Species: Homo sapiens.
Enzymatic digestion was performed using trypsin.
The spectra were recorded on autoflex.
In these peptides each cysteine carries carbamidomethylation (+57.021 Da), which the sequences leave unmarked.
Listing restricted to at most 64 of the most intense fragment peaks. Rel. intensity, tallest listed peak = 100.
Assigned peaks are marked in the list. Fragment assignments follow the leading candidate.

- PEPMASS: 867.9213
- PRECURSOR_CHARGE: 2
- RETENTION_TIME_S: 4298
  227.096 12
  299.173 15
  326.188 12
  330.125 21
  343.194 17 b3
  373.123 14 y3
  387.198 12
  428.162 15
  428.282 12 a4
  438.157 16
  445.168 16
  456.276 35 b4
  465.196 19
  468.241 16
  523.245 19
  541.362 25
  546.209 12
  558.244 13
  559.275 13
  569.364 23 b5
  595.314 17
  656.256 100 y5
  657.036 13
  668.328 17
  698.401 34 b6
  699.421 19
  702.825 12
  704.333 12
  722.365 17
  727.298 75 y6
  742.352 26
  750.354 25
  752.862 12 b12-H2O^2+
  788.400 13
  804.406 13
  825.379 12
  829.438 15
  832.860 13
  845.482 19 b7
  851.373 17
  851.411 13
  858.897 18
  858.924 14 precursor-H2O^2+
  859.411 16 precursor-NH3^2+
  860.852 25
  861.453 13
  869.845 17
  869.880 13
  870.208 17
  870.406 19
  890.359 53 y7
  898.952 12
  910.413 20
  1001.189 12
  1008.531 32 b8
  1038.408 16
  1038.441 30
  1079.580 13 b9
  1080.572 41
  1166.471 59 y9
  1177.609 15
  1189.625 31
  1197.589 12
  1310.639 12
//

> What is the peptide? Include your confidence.
KDVLIEFYAPWCGH [99%]

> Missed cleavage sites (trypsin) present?
Yes: after K1 (1 in all).